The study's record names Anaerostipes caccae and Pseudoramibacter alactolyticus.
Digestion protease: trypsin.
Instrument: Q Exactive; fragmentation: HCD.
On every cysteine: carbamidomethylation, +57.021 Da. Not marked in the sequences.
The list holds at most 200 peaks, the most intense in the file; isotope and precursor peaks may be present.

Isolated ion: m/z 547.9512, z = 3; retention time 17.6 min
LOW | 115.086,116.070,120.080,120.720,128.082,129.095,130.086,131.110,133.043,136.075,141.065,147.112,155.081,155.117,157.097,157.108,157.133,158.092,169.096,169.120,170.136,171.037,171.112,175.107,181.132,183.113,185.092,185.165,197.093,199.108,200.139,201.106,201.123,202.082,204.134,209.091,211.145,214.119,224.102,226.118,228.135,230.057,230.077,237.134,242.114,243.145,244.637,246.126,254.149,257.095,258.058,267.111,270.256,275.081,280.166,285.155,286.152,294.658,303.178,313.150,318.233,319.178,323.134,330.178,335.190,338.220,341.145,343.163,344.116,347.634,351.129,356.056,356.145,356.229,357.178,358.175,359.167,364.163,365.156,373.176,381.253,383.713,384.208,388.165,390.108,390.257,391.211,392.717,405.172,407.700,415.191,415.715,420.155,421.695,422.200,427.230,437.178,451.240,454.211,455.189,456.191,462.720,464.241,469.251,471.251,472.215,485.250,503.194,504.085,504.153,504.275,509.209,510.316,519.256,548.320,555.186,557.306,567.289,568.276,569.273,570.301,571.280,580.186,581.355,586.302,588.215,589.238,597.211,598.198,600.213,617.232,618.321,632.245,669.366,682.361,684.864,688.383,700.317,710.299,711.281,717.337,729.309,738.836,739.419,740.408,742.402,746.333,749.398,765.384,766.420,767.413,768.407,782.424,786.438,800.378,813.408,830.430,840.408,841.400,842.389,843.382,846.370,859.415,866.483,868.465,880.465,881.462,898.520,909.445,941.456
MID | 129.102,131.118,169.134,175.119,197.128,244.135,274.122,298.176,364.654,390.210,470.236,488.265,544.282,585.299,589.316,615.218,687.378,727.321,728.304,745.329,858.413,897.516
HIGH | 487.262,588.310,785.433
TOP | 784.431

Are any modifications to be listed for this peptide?
No, none to report.

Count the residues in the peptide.
Length: 15 residues.

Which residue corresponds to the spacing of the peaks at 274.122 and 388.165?
For a gap of 114.043, the match is asparagine (N), with residue mass 114.043.

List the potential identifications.
ICNDNKIPVTPSGAR
How sure: almost certain

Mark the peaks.
175.12  y1
303.18  y3
390.21  y4
487.26  y5
244.14  y5 2+
588.31  y6
294.66  y6 2+
687.38  y7
784.43  y8
392.72  y8 2+
897.52  y9
684.86  y13 2+
274.12  b2
388.17  b3
503.19  b4
617.23  b5
745.33  b6
858.41  b7
157.11  y1-H2O
158.09  y1-NH3
286.15  y3-NH3
469.25  y5-H2O
470.24  y5-NH3
570.30  y6-H2O
571.28  y6-NH3
669.37  y7-H2O
335.19  y7-H2O 2+
766.42  y8-H2O
383.71  y8-H2O 2+
384.21  y8-NH3 2+
600.21  b5-NH3
727.32  b6-H2O
728.30  b6-NH3
364.16  b6-H2O 2+
364.65  b6-NH3 2+
840.41  b7-H2O
519.26  b9-NH3 2+
246.13  a2
589.24  a5
717.34  a6
157.10  int. PS-CO
169.13  int. PV-CO
171.11  int. TP-CO
183.11  int. VT-H2O
185.09  int. PS
197.13  int. PV
199.11  int. TP
201.12  int. VT
202.08  int. ND-CO
211.15  int. IP
224.10  int. PSG-H2O
230.08  int. ND
242.11  int. PSG
243.15  int. NK
275.08  int. CN
280.17  int. PVT-H2O
298.18  int. PVT
313.15  int. PSGA
343.16  int. TPSG
356.23  int. NKI
358.18  int. DNK
390.11  int. CND
472.22  int. NDNK
504.15  int. CNDN
133.04  Imm-C(cam)
170.14  int. PV-CO isotope
244.64  y5 2+ isotope
365.16  b6-NH3 2+ isotope
391.21  y4 isotope
488.27  y5 isotope
589.32  y6 isotope
688.38  y7 isotope
729.31  b6-NH3 isotope
746.33  b6 isotope
785.43  y8 isotope
786.44  y8 2nd isotope
859.42  b7 isotope
898.52  y9 isotope

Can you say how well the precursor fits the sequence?
The m/z should be 547.9508 in theory, so the error is +0.8 ppm.

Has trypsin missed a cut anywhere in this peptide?
Missed sites: 1, after K6.

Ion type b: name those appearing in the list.
b2, b3, b4, b5, b6 and b7.